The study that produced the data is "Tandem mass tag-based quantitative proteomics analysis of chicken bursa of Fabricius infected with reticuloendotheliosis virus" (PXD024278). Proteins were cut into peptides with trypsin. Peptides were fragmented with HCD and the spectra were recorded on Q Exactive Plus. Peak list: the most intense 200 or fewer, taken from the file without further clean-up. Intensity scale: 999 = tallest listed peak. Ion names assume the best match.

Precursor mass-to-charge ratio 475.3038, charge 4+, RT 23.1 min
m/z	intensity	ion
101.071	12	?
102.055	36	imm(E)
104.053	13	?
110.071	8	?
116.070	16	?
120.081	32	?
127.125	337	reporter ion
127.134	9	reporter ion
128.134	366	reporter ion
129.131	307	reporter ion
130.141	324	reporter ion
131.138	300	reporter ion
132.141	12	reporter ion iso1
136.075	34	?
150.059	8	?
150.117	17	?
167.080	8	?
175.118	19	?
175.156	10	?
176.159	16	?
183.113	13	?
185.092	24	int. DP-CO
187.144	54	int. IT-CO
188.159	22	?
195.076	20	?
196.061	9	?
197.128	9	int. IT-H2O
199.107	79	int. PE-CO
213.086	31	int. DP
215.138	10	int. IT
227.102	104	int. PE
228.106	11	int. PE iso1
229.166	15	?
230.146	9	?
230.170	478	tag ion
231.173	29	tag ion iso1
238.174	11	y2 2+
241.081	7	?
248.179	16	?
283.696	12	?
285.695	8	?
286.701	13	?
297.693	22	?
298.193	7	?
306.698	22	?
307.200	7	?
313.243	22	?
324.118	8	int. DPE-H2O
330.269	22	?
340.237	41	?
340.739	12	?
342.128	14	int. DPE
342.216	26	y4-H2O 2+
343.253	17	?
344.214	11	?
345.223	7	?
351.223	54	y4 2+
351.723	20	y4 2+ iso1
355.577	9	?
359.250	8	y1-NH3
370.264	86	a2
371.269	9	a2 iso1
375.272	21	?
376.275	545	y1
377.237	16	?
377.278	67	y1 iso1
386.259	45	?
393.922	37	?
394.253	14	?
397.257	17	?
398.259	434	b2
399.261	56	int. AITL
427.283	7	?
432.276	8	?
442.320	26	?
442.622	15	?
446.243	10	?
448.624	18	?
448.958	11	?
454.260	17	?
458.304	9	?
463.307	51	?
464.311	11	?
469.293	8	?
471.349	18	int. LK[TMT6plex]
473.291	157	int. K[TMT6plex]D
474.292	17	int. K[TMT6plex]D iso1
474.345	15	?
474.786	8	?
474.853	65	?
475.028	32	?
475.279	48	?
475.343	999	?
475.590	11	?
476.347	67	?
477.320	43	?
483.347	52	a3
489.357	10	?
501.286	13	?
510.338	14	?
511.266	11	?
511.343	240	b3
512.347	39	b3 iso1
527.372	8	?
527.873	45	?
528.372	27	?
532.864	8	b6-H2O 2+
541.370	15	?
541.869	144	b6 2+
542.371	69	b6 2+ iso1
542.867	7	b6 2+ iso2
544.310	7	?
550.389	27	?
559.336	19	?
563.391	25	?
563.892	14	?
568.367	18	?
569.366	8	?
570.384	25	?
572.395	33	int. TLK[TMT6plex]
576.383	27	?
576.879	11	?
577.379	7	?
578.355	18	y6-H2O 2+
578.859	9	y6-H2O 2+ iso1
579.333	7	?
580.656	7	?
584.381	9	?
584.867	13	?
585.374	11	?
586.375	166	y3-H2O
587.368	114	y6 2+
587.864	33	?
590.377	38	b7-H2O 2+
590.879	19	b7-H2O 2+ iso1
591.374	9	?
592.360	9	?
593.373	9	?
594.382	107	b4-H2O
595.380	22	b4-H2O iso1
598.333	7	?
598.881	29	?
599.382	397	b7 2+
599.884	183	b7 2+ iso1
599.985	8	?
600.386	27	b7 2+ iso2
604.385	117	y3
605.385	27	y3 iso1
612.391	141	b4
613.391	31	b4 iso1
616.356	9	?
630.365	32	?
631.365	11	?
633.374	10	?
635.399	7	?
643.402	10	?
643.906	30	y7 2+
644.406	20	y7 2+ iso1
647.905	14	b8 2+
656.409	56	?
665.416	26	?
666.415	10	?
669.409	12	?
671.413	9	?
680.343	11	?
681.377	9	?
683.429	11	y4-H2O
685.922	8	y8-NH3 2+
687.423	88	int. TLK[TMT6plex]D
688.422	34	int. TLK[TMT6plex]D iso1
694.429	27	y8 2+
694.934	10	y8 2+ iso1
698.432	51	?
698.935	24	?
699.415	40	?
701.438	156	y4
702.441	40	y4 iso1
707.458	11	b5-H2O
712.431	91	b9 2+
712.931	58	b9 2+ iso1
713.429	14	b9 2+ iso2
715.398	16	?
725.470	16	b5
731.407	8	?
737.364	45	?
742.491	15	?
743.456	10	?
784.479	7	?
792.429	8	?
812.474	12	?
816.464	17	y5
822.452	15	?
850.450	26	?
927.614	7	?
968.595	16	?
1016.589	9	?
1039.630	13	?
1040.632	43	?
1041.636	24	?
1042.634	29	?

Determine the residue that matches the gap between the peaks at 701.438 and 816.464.
gap=115.026; residue=aspartate (D); residue mass=115.027

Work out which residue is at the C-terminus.
Residue: lysine (K).

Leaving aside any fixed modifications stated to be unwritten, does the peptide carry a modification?
Yes, list a TMT 6/10/11-plex tag on the N-terminus, a TMT 6/10/11-plex tag on K6 and a TMT 6/10/11-plex tag on K11.

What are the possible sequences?
[TMT6plex]-PAITLK[TMT6plex]DPEVK[TMT6plex] (0.99)

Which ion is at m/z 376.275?
m/z 376.275: y1, the last residue (K), charge 1+.